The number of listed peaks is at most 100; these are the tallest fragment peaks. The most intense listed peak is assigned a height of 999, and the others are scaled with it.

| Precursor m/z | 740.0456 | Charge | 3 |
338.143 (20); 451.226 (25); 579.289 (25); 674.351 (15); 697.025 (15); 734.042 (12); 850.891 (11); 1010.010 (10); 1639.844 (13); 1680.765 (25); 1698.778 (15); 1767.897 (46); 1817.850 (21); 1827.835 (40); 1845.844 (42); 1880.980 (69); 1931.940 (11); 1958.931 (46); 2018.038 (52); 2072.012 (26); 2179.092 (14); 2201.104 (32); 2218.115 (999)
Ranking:
1. [Acetyl]-SAHLQWMVVRNC[Carbamidomethyl]SSFLIK (prob. 90%)
Formula: C99H156N28O26S2; Share of listed intensity explained: 94%; From protein: Large ribosomal subunit protein eL28 (Rpl28, P41105); Protein positions: 2-19; Neutral mass: 2217.115 Da; Residues the ladder does not order: W6-S14
Ion assignments:
  338.14 b3+
  451.23 b4+
  579.29 b5+
  697.03 y17+++
  734.04 prec-H2O+++
  1639.84 y13+
  1680.77 b14-H2O+
  1698.78 b14+
  1767.90 y14+
  1817.85 a15+
  1827.84 b15-H2O+
  1845.84 b15+
  1880.98 y15+
  1958.93 b16+
  2018.04 y16+
  2072.01 b17+
  2218.12 prec+

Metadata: Material from Mus musculus was analysed. The sample: treatment: proximity-dependent biotinylation of Lima1 interactors; extract: anti-biotin antibody enrichment of biotinylated peptides. Digestion was done with trypsin. MS instrument: timsTOF Pro. Processing: isotope clusters collapsed and converted to charge 1; other peaks left as measured.